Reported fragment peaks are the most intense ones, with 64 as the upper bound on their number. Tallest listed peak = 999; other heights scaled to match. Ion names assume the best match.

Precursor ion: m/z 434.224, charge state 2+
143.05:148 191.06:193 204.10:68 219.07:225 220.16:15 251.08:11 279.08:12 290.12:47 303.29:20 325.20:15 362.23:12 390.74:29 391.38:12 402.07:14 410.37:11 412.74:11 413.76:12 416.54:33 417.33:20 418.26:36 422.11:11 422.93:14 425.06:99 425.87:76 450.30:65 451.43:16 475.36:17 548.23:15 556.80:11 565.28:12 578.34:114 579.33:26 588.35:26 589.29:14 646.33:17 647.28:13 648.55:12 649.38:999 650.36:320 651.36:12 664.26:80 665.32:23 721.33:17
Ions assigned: a2+ at 191.06, y2+ at 204.10, b2+ at 219.07, b3+ at 290.12, y3+ at 303.29, y7++ at 390.74, b4+ at 418.26, precursor-H2O++ at 425.06, y4+ at 450.30, y4+ 13C at 451.43, y5+ at 578.34, y5+ 13C at 579.33, y6+ at 649.38, y6+ 13C at 650.36, b6+ at 664.26, b6+ 13C at 665.32
Leading candidate: SMAQFVGK [99%]
Modifications: none
Formula: C38H62N10O11S
Order taken from the database: G7-K8

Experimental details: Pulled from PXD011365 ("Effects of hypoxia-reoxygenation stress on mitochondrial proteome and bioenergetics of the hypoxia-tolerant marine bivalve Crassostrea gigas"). Sample source (organism): Magallana gigas. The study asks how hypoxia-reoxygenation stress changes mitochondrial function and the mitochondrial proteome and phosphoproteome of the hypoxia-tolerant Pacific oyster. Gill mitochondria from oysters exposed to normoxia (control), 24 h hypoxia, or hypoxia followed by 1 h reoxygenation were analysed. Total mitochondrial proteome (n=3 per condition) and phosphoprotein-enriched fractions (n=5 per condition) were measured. Recorded for this sample: material: gill mitochondria; extract: phosphoprotein-enriched mitochondrial proteins. For digestion, trypsin was used. MS2 resolution: low (0.5 m/z tolerance).